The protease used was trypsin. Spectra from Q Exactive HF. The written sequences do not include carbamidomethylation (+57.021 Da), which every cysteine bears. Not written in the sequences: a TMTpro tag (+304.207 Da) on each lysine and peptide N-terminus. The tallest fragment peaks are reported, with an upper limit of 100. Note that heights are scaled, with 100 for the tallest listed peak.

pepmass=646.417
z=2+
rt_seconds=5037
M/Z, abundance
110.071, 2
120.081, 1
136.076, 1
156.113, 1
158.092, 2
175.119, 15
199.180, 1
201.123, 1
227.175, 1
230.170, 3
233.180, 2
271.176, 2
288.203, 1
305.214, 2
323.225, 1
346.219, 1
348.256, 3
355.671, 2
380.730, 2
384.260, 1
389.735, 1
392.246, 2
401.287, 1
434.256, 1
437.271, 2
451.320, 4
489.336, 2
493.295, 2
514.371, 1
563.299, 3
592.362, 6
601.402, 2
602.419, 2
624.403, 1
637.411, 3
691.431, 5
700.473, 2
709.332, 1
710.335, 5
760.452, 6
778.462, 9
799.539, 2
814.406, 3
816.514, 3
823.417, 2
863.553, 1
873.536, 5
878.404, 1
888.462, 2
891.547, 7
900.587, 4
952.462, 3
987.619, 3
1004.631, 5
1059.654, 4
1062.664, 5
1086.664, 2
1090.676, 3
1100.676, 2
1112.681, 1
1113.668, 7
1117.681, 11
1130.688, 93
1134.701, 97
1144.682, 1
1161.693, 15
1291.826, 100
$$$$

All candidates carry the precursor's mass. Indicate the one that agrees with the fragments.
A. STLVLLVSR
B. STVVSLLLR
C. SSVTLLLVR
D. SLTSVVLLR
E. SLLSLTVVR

Best fit: B
Compare the matched b and y ions: 5 for A, 15 for B, 3 for C, 7 for D and 3 for E.

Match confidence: firm, 99%
Peak identities: {"precursor": 1291.83, "y1": 175.12, "b5": 778.46, "b6": 891.55, "b3": 592.36, "b5-H2O": 760.45, "b4": 691.43, "b6-H2O": 873.54, "b7": 1004.63, "y8": 900.59, "precursor-H2O(2+)": 637.41, "whole tag": 305.21, "b1": 392.25, "y2-NH3": 271.18, "y6": 700.47, "y7": 799.54, "y1-NH3": 158.09, "y5": 601.40, "b2": 493.30, "y2": 288.20, "y3-NH3": 384.26, "a6": 863.55, "y4": 514.37, "y3": 401.29}